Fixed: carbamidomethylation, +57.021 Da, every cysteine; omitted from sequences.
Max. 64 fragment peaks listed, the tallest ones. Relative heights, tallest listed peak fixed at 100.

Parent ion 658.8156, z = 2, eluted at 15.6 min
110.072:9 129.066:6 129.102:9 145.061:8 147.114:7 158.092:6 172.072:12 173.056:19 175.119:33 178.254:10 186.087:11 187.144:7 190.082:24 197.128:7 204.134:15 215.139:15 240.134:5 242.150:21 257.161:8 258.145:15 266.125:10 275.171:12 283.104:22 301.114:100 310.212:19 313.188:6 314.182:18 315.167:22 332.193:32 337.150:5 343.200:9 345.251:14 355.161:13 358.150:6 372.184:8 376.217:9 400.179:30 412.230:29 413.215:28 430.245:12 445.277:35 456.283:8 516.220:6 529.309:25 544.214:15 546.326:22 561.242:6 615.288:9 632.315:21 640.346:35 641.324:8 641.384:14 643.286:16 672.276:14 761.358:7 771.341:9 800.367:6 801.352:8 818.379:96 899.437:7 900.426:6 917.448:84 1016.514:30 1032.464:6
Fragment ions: 110.072: H immonium | 129.102: y1-H2O | 145.061: a2 | 147.114: y1 | 158.092: GQ-CO internal | 173.056: b2 | 186.087: GQ internal | 257.161: y2-H2O | 258.145: y2-NH3 | 266.125: HQ internal | 275.171: y2 | 283.104: b3-H2O | 301.114: b3 | 358.150: GYH internal | 400.179: b4 | 412.230: y3 | 615.288: y5-NH3 | 632.315: y5 | 761.358: y6 | 800.367: y7-H2O | 801.352: y7-NH3 | 818.379: y7 | 899.437: y8-H2O | 900.426: y8-NH3 | 917.448: y8 | 1016.514: y9
Candidate: DGQVVGEGYHQK
Assignment confidence: high, 99%
Modified residues: none; Calculated monoisotopic mass: 1315.6157 Da; Share of listed intensity explained: 50%; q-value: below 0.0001; Neutral mass: 1315.617 Da; Residues whose order the peaks leave open: D1-G2, G8-Y9

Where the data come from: Sample species: Moorella thermoacetica ATCC 39073. Sample conditions: strain: ATCC 39073. Digestion protease: trypsin. Tandem mass spectra were obtained on Orbitrap Fusion Lumos by means of HCD fragmentation.